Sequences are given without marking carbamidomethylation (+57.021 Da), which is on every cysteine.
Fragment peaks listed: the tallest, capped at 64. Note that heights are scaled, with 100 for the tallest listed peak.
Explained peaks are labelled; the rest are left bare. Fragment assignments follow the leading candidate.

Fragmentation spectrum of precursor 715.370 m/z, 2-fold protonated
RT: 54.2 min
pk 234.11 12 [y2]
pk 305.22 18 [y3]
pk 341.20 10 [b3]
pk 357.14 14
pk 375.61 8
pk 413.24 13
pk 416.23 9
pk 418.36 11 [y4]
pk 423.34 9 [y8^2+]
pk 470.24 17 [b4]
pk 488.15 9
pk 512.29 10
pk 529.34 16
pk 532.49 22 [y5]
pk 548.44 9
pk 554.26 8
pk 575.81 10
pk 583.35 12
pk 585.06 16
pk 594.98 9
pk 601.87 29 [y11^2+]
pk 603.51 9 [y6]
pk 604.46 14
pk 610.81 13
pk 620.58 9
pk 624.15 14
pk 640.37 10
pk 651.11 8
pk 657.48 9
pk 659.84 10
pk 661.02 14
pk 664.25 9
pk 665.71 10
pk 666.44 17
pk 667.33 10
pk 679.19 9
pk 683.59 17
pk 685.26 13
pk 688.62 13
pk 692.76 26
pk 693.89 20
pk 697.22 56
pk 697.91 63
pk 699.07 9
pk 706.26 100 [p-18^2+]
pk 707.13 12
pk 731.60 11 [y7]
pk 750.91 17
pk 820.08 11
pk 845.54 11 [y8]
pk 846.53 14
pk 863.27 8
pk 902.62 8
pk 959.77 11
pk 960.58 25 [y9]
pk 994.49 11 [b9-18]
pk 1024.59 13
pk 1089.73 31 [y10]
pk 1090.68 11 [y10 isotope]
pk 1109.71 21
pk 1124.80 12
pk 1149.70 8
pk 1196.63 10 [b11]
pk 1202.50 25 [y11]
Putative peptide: QVLEN(deam)NQANLASK
How sure: weak
Also possible: QVLENN(deam)QANLASK, very weak
Species: Homo sapiens

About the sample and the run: Source species: Homo sapiens. Cell lysis in Triton X-100 buffer, immunoprecipitation with p110alpha/p85alpha antibodies or IgG on protein A beads, 8% SDS-PAGE, Coomassie, excision of >170 kDa band, in-gel trypsin digestion, nanoLC-MS/MS on Orbitrap Elite. The sample: strain: CAL-51; material: cell lysate immunoprecipitate; health: breast carcinoma; treatment: control IgG; extract: SDS-PAGE gel band above 170 kDa. Protein digestion was performed with trypsin. Acquisition instrument: LTQ Orbitrap Elite. Fragment tolerance: 0.5 m/z.